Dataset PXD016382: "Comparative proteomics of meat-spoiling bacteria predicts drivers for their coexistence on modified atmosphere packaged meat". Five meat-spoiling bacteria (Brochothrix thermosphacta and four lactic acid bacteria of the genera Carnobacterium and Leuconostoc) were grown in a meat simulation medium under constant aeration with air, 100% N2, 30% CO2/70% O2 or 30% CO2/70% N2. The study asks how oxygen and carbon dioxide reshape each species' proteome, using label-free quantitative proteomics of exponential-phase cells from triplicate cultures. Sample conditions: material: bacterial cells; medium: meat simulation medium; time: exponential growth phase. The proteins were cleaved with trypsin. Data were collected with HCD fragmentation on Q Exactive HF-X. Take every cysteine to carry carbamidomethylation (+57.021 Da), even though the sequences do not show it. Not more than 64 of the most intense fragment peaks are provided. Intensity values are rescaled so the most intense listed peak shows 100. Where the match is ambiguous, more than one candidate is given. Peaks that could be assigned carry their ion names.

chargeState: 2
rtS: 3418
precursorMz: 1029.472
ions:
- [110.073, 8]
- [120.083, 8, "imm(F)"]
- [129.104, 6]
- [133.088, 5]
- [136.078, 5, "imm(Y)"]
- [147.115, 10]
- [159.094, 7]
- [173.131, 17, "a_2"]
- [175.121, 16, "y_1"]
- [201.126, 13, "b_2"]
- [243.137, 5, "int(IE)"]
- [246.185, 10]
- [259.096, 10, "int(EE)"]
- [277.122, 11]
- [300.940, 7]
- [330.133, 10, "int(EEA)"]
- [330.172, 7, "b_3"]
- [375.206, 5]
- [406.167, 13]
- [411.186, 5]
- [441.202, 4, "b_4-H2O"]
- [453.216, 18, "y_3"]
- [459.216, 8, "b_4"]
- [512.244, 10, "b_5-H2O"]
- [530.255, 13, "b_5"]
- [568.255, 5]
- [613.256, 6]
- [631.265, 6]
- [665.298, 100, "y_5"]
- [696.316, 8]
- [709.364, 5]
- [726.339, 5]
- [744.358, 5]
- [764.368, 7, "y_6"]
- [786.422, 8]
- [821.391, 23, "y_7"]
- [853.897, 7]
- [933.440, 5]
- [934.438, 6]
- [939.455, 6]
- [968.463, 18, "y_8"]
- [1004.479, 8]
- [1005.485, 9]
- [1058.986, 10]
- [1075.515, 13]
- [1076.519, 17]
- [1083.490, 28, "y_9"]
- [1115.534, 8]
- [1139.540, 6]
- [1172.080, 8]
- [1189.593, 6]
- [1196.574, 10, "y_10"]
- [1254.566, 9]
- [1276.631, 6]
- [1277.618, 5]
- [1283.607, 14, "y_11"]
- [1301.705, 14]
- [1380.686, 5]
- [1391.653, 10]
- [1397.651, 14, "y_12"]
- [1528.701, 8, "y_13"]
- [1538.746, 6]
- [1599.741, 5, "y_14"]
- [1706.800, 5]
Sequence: SIEEAMNSIDFGVPDYDR
How sure: 0.99
Not ruled out: none found
Theoretical neutral mass: 2056.9048 Da
Cleavages seen: 14 of 17
Source protein: Cof-type HAD-IIB family hydrolase (CKN69_11285, A0A2R8A0X2)
Protein positions: 119-136
Probable second peptide in the scan: TGNEDLIILHCLPAFHDAETEYGQDVK (3+, m/z 1029.17): y_1 147.115, y_2 246.185, y_6 709.364, y_8 939.455, y_10 1139.540, y_11 1254.566, y_15 1706.800